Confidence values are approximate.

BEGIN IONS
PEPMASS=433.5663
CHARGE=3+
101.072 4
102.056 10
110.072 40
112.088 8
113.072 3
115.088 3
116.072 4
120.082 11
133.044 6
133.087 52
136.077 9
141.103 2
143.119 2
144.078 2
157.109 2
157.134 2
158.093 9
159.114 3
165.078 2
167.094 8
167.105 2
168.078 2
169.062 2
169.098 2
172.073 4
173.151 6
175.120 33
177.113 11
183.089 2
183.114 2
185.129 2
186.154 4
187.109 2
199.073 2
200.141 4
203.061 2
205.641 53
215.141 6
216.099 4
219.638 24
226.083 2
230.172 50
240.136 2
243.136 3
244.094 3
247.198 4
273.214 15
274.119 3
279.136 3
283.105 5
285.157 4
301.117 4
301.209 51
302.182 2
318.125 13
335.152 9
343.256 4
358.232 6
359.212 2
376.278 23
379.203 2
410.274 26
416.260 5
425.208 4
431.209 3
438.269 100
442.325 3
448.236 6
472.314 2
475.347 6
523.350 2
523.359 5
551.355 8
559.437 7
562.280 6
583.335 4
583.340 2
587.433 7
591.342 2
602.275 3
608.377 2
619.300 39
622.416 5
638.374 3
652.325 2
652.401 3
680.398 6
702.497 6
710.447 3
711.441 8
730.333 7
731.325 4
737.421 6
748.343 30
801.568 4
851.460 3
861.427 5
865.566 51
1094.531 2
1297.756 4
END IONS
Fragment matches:
102.056,Imm-E
110.072,Imm-H
112.088,Imm-R-NH3
133.044,Imm-C(cam)
144.078,int(GN-CO)
157.109,y1-H2O
158.093,y1-NH3
168.078,y2++
172.073,int(GN)
175.120,y1
215.141,int(LE-CO)
219.638,b2++
230.172,intact tag
243.136,int(LE)
273.214,a1
283.105,int(EGN-H2O)
285.157,int(GNL)
301.117,int(EGN)
301.209,b1
318.125,y2-NH3
335.152,y2
410.274,a2
431.209,y3-NH3
438.269,b2
448.236,y3
523.359,a3
551.355,b3
562.280,y4
602.275,y5-NH3
619.300,y5
652.401,a4
680.398,b4
730.333,y6-H2O
731.325,y6-NH3
737.421,b5
748.343,y6
851.460,b6
861.427,y7
Putative IDs:
1) [TMT6plex]-AHLEGNLC[Carbamidomethyl]R, 99%
Molecular formula: C51[13C]4H92N17[15N]O16S
Explained intensity: 59%
Cleavages seen: 8 of 8
Protein match: (2Fe-2S)-binding protein (coxS1, Q0KEI2)
Observed mass: 1297.677 Da

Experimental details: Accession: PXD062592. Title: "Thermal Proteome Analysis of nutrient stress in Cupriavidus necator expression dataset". Species sampled: Cupriavidus necator H16. The sample: strain: H16; material: cells. Enzyme used for proteolysis: trypsin. The data come from Q Exactive. Note that fragments of known charge are reported as if singly charged.